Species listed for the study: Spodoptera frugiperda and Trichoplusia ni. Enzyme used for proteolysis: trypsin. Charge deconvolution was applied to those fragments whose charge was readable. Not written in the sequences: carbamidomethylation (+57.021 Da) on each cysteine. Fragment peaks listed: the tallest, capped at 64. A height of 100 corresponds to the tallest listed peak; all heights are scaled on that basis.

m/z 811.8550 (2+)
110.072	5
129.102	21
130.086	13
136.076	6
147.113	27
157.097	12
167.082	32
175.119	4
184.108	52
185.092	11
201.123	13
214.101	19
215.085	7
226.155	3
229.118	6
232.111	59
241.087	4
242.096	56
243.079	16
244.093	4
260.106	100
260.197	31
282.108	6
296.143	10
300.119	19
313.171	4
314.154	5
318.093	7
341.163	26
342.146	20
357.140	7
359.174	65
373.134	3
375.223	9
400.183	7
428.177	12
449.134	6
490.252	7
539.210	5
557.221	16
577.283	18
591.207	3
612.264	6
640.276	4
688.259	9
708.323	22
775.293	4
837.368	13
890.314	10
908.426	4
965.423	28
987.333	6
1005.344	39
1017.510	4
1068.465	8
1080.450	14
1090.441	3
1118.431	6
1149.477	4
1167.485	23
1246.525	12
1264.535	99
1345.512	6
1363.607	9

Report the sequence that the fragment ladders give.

The 2+ precursor at m/z 811.8550 corresponds to a neutral mass of 1621.695 Da.

We read the y series from the C-terminus, starting from water plus a proton (19.018):
y1 147.113: +128.095 = K
y2 260.197: +113.084 = L/I
y3 375.223: +115.026 = D
y4 490.252: +115.029 = D
y5 577.283: +87.031 = S
y6 708.323: +131.040 = M
y7 837.368: +129.045 = E
y? 965.423: +128.055 = a mass that would fit Q, or A + G
y? 1080.450: +115.027 = D
y? 1167.485: +87.035 = S
y? 1264.535: +97.050 = P
y? 1363.607: +99.072 = V
Whole peptide (MH+) minus the last y ion: 259.10 = a mass that would fit C(+57.02) + V, or M + Q

b ladder as read from the N-terminus, with a proton (1.007) as the base:
b2 260.106: +259.099 = a mass that would fit C(+57.02) + V, or M + Q
b3 359.174: +99.068 = V

Sequence with mass gaps: [259.099 Da]VPSD[128.055 Da]EMSDDLK. L stands for leucine or isoleucine, which have the same mass.

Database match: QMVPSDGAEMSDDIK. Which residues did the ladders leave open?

QM weighs 259.099, for the gap of 259.099.
GA weighs 128.059, for the gap of 128.055.
Whole peptide: calculated 1621.696 Da, measured 1621.695.

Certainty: very strong
Peak identities: 129.102: y1-H2O+ | 130.086: y1-NH3+ | 147.113: y1+ | 157.097: int PS-CO | 167.082: int PS-H2O | 185.092: int PS | 201.123: int DI-CO | 229.118: int DI | 232.111: a2+ | 242.096: b2-H2O+ | 243.079: b2-NH3+ | 244.093: int DGA | 260.106: b2+ | 260.197: y2+ | 282.108: int PSD-H2O | 300.119: int PSD | 318.093: int SDD | 341.163: b3-H2O+ | 342.146: b3-NH3+ | 357.140: int PSDG | 359.174: b3+ | 373.134: int DGAE | 375.223: y3+ | 428.177: int PSDGA | 449.134: int MSDD | 490.252: y4+ | 557.221: int PSDGAE | 577.283: y5+ | 640.276: b6-H2O+ | 708.323: y6+ | 837.368: y7+ | 965.423: y9+ | 1080.450: y10+ | 1149.477: y11-H2O+ | 1167.485: y11+ | 1246.525: y12-H2O+ | 1264.535: y12+ | 1345.512: b13-H2O+ | 1363.607: y13+